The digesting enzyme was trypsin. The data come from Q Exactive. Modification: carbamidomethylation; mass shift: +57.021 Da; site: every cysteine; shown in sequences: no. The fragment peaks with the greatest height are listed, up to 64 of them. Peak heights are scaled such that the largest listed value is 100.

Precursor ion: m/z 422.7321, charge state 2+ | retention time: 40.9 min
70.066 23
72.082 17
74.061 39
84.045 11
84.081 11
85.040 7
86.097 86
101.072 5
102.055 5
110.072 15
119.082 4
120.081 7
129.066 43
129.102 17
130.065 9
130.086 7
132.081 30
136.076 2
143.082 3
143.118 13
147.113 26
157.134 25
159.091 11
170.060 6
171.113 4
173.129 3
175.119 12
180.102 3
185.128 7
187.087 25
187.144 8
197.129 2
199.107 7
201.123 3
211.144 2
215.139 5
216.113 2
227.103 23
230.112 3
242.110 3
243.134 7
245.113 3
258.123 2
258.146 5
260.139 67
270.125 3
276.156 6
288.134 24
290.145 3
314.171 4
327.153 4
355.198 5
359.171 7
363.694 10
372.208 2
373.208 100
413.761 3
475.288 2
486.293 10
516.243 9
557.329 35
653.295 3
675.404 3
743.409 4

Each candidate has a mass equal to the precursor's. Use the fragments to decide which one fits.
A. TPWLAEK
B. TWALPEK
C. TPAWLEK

B.

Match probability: 0.99
Peak labels: 70.07 = imm P, 74.06 = a1, 84.05 = imm E-18, 84.08 = imm K-17, 86.10 = imm L/I, 102.06 = imm E, 129.10 = y1-18, 130.09 = y1-17, 147.11 = y1, 157.13 = AL-28 internal, 159.09 = imm W, 185.13 = AL internal, 199.11 = PE-28 internal, 211.14 = LP internal, 227.10 = PE internal, 258.12 = WA internal, 258.15 = y2-18, 260.14 = a2, 270.13 = b2-18, 276.16 = y2, 288.13 = b2, 355.20 = y3-18, 359.17 = b3, 363.69 = y6-17^2, 372.21 = y6^2, 373.21 = y3, 486.29 = y4, 557.33 = y5, 743.41 = y6